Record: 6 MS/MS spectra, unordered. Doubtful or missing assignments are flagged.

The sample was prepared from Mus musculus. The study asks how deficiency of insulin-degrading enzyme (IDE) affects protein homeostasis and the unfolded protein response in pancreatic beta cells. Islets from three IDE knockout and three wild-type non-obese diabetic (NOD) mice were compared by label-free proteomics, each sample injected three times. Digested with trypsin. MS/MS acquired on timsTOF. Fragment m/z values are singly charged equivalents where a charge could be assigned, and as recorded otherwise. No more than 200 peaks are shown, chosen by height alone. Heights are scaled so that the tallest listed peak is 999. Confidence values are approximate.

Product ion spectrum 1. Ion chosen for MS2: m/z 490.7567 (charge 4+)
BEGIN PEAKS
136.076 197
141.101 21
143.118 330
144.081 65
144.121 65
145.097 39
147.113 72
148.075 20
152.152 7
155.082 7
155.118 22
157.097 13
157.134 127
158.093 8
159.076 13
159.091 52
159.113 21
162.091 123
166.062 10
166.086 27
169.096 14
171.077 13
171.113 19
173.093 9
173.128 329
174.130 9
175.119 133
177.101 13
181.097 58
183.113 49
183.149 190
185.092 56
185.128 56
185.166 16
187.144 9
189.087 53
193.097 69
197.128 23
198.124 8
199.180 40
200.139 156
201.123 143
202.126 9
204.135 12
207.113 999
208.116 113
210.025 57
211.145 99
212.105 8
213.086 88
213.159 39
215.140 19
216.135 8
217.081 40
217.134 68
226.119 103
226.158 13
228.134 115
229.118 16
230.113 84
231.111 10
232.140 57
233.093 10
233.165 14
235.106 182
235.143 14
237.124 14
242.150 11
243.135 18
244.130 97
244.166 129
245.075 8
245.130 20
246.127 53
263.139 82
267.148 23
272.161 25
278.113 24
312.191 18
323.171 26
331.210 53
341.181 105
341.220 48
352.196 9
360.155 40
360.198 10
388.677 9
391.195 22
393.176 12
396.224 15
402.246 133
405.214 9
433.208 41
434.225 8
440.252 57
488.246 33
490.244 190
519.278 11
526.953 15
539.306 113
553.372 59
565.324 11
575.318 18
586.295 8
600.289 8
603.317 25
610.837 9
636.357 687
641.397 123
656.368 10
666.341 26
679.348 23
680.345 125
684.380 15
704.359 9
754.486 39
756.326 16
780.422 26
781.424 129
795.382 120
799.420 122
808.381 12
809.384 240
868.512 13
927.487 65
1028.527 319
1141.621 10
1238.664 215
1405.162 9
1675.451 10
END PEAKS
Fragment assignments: no ion series assigned
Candidates, best first: unassigned

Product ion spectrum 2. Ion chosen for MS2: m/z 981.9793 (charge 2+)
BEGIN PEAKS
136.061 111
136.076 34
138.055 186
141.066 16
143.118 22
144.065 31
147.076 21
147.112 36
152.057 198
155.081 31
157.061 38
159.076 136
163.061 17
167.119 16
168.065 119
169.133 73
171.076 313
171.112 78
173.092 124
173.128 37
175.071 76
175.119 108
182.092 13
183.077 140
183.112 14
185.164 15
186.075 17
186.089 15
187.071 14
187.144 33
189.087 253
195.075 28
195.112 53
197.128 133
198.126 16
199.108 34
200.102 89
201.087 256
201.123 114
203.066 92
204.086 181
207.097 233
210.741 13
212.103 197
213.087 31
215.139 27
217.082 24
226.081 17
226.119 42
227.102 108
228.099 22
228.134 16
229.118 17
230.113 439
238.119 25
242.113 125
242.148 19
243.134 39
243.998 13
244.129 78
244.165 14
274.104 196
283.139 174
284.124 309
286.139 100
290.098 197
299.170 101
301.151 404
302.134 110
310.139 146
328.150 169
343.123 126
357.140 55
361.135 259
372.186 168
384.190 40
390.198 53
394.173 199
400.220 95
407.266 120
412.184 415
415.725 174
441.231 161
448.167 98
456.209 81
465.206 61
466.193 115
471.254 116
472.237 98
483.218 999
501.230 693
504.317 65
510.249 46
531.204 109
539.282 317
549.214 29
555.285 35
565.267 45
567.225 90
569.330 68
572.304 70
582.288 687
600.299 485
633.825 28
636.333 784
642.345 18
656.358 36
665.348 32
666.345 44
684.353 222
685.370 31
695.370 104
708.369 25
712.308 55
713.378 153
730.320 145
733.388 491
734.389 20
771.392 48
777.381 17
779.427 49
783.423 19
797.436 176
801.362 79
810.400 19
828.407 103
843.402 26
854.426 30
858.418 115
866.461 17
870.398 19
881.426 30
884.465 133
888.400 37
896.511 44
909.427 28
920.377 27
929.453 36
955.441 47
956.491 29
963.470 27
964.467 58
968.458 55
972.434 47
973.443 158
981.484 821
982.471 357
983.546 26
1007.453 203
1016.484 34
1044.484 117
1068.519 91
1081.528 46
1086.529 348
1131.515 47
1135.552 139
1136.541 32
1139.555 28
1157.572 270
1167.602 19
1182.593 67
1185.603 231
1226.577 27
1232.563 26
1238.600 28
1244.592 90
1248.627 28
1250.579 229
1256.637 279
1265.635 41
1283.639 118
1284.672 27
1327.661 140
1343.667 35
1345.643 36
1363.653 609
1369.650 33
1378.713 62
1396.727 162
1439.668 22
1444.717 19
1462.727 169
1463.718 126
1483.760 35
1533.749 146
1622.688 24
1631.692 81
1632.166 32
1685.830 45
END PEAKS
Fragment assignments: 207.10: y2; 567.23: y6; 1007.45: y10; 1135.55: y11; 1250.58: y12; 1363.65: y13; 1462.73: y14; 1533.75: y15; 201.09: b2; 302.13: b3; 501.23: b5; 600.30: b6; 713.38: b7; 828.41: b8; 956.49: b9; 1182.59: b11; 1283.64: b12; 1396.73: b13; 1483.76: b14; 1685.83: b16; 843.40: b16++; 189.09: y2-H2O; 549.21: y6-H2O; 1232.56: y12-H2O; 1345.64: y13-H2O; 1444.72: y14-H2O; 183.08: b2-H2O; 284.12: b3-H2O; 412.18: b4-H2O; 483.22: b5-H2O; 582.29: b6-H2O; 695.37: b7-H2O; 810.40: b8-H2O; 1265.64: b12-H2O; 633.83: b12-NH3++; 1378.71: b13-H2O; 733.39: b14-H2O++; 777.38: b15-NH3++; 173.09: a2; 572.30: a6; 141.07: AS-H2O internal; 143.12: AV-CO internal; 147.08: SS-CO internal; 157.06: SS-H2O internal; 159.08: AS internal; 171.11: AV internal; 173.13: LS-CO internal; 175.07: SS internal; 183.11: LS-H2O internal; 187.07: DA internal; 187.14: TL-CO internal; 197.13: TL-H2O internal; 199.11: PE-CO internal; 200.10: QA internal; 201.12: LS internal; 203.07: SD internal; 212.10: TQ-H2O internal; 215.14: TL internal; 227.10: PE internal; 229.12: LD internal; 230.11: TQ internal; 244.13: DK internal; 274.10: SDA internal; 283.14: ATQ-H2O internal; 290.10: SSD internal; 299.17: QAV internal; 301.15: ATQ internal; 310.14: PET-H2O internal; 328.15: PET internal; 361.14: SSDA internal; 372.19: ATQA internal; 400.22: TQAV internal; 441.23: PETL internal; 1463.72: y14 iso1
Candidates, best first:
1. EATQAVLDKPETLSSDAST	0.99
Elemental formula: C81H135N21O35 | From protein: Very long-chain specific acyl-CoA dehydrogenase, mitochondrial (Acadvl, P50544) | Organism: Mus musculus

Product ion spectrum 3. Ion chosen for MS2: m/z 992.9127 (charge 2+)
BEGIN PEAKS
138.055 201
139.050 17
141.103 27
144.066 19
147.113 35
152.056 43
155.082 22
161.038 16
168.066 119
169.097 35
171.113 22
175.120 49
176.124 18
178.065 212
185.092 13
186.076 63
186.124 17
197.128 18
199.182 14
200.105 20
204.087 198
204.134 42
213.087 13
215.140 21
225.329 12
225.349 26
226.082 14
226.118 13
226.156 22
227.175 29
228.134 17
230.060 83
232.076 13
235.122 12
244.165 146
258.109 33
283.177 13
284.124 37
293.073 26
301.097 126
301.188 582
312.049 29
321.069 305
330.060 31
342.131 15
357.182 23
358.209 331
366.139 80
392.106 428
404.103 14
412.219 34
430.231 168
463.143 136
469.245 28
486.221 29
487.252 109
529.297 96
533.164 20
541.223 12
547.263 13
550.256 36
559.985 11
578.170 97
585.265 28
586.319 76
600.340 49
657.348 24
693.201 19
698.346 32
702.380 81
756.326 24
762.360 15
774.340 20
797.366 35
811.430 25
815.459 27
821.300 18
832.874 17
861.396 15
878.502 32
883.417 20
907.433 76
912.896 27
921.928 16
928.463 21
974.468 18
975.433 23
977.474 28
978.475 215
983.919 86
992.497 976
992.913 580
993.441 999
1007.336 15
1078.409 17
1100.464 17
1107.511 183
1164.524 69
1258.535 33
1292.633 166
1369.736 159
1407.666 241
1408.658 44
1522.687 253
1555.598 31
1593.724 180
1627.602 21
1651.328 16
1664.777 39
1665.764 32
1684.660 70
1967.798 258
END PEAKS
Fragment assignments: 147.11: y1; 244.17: y2; 301.19: y3; 430.23: y4; 529.30: y5; 600.34: y6; 907.43: y8; 978.48: y9; 1164.52: y10; 1292.63: y11; 1407.67: y12; 1522.69: y13; 1593.72: y14; 797.37: y14++; 1664.78: y15; 832.87: y15++; 912.90: y16++; 321.07: b2; 392.11: b3; 463.14: b4; 578.17: b5; 693.20: b6; 821.30: b7; 1078.41: b9; 1555.60: b13; 1684.66: b14; 226.16: y2-H2O; 283.18: y3-H2O; 412.22: y4-H2O; 293.07: a2; 983.92: precursor-H2O++; 992.91: precursor++; 155.08: GP internal; 171.11: AV internal; 232.08: C[Carbamidomethyl]A internal; 258.11: E[Carbamidomethyl]A internal; 284.12: EGP internal; 1408.66: y12 iso1
Candidates, best first:
1. C[Carbamidomethyl]C[Carbamidomethyl]AADDKE[Carbamidomethyl]AC[Carbamidomethyl]FAVEGPK	0.45
2. C[Carbamidomethyl]C[Carbamidomethyl]AADDK[Carbamidomethyl]EAC[Carbamidomethyl]FAVEGPK	0.30
The fragments leave the site open.

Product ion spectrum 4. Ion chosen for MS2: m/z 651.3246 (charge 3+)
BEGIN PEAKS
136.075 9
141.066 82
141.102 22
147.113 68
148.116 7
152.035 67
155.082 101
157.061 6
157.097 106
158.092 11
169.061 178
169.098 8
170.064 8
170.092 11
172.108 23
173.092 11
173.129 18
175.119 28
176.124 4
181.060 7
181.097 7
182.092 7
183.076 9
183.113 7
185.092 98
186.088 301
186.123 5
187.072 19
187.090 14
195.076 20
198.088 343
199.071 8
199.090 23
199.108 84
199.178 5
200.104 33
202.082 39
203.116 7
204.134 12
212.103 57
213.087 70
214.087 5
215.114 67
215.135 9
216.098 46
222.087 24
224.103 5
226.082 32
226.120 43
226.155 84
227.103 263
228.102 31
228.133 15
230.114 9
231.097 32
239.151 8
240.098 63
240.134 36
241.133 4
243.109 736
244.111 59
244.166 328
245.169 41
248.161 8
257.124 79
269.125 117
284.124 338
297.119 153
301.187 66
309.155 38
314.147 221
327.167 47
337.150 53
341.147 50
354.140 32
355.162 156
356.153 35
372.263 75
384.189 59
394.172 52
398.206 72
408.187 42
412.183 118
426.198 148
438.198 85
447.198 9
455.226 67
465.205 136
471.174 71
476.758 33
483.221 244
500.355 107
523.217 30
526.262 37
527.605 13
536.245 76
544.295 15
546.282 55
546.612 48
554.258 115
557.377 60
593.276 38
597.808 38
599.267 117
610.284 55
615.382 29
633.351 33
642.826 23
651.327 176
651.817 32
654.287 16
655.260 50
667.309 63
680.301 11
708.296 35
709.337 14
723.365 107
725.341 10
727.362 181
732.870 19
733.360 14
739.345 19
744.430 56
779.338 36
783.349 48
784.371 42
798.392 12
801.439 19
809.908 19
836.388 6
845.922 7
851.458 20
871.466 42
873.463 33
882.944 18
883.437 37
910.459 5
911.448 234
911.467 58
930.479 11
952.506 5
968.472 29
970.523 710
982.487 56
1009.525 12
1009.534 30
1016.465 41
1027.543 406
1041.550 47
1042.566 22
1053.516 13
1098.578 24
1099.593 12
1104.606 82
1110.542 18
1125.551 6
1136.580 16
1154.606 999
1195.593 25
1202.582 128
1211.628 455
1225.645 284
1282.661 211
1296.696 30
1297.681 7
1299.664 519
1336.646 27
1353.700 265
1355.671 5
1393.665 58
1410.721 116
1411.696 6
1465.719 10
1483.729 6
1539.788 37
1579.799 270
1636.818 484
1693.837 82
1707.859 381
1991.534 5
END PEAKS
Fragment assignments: 147.11: y1; 248.16: y2; 1154.61: y10; 1225.65: y11; 187.07: b2; 284.12: b3; 341.15: b4; 412.18: b5; 610.28: b7; 301.19: y3-H2O; 169.06: b2-H2O; 394.17: b5-H2O; 384.19: a5; 148.12: y1 iso1; 170.06: b2-H2O iso1
Candidates, best first:
1. DAPGATPDAGWEGHIRATK picked at isotope +2	0.35

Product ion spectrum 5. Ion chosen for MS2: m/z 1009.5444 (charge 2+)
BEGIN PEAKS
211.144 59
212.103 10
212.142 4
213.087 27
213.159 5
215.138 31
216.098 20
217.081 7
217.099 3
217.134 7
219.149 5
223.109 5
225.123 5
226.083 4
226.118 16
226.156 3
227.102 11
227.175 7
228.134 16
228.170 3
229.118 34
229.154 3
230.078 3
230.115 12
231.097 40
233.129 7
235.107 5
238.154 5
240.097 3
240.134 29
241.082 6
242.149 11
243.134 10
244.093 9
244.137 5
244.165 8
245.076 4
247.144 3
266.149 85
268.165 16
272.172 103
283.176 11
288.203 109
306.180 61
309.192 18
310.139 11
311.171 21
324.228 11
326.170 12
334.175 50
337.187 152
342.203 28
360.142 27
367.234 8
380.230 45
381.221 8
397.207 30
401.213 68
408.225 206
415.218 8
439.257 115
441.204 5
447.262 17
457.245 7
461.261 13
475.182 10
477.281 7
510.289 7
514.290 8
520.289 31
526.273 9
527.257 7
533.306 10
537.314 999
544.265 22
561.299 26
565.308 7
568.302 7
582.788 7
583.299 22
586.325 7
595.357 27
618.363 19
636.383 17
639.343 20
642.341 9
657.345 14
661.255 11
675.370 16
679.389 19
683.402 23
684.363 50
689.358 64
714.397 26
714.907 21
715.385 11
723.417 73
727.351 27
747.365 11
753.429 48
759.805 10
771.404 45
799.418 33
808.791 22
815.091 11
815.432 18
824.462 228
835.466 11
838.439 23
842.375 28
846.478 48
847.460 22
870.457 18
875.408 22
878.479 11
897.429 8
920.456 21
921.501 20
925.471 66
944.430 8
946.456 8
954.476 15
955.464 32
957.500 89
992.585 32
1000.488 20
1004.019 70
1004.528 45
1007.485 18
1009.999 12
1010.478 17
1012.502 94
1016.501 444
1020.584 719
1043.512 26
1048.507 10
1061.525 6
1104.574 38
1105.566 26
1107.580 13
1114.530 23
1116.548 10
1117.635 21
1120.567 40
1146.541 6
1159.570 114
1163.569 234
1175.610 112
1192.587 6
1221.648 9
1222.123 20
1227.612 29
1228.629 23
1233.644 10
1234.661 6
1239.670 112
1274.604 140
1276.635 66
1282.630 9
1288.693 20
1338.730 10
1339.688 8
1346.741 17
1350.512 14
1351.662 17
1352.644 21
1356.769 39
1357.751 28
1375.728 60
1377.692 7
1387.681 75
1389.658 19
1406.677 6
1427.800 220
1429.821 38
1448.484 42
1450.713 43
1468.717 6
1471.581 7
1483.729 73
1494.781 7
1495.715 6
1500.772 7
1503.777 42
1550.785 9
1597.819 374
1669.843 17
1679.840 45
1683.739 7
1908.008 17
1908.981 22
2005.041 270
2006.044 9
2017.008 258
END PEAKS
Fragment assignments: 401.21: y3; 684.36: y6; 771.40: y7; 870.46: y8; 957.50: y9; 1104.57: y10; 1175.61: y11; 1288.69: y12; 1375.73: y13; 1503.78: y14; 231.10: b2; 514.29: b5; 642.34: b6; 544.27: y10-NH3++; 213.09: b2-H2O; 326.17: b3-H2O; 824.46: b8-H2O; 1500.77: b15-NH3
Candidates, best first:
1. TELGLQSIAFSVSPSVPER picked at isotope +1	0.85
Elemental formula: C89H145N23O30 | From protein: Fucose-1-phosphate guanylyltransferase (Fpgt, G5E8F4) | Organism: Mus musculus

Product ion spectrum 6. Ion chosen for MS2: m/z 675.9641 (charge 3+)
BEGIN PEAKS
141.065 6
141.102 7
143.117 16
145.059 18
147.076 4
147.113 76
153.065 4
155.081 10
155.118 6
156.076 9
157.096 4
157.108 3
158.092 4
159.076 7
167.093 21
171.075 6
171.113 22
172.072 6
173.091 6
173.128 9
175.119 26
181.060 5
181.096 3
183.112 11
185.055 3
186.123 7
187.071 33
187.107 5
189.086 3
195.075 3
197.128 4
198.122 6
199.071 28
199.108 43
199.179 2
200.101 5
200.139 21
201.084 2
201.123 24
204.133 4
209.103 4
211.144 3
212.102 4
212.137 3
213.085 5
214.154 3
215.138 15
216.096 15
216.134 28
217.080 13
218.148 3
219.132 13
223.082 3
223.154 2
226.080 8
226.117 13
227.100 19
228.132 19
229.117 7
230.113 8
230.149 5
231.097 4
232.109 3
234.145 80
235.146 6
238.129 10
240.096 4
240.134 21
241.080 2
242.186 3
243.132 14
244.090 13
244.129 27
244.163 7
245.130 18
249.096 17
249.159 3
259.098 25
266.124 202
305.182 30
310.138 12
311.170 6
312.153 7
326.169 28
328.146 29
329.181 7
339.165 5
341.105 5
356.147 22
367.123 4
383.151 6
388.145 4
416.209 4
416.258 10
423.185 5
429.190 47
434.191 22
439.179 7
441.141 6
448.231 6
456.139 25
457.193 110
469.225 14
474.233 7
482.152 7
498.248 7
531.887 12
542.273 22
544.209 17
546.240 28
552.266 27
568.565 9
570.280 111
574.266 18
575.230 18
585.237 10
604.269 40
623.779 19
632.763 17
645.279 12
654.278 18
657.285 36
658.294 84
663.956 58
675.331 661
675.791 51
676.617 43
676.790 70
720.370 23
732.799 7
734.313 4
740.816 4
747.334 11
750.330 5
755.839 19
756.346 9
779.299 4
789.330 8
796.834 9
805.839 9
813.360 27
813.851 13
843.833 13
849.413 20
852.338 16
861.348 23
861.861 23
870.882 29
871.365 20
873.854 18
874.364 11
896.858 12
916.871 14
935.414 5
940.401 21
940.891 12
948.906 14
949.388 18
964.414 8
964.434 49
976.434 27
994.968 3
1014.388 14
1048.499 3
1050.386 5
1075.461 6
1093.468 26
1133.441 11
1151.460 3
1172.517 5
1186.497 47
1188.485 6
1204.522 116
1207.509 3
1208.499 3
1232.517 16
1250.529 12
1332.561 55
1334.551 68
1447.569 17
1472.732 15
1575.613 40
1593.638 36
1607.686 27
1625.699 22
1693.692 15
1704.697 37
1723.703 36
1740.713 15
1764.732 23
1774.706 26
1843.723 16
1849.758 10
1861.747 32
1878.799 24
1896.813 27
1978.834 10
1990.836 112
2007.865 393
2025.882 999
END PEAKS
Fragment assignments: 147.11: y1; 234.15: y2; 305.18: y3; 755.84: y13++; 1625.70: y14; 813.36: y14++; 1740.71: y15; 870.88: y15++; 1896.81: y17; 948.91: y17++; 187.07: b2; 632.76: b11++; 1593.64: b14; 861.35: b15++; 896.86: b16++; 940.40: b17++; 216.13: y2-H2O; 416.21: y4-NH3; 747.33: y13-NH3++; 1607.69: y14-H2O; 1723.70: y15-NH3; 861.86: y15-H2O++; 1878.80: y17-H2O; 383.15: b4-H2O; 575.23: b10-H2O++; 1447.57: b13-H2O; 1575.61: b14-H2O; 1704.70: b15-NH3; 852.34: b15-H2O++; 1774.71: b16-H2O; 1861.75: b17-H2O; 159.08: a2; 2025.88: precursor; 235.15: y2 iso1; 756.35: y13++ iso1
Candidates, best first:
1. EGVDDQESLRPSNQQASK + a calcium ion in place of two protons (+37.947 Da) (site open)	0.90
From protein: Secretogranin-1 (Chgb, P16014) | Organism: Mus musculus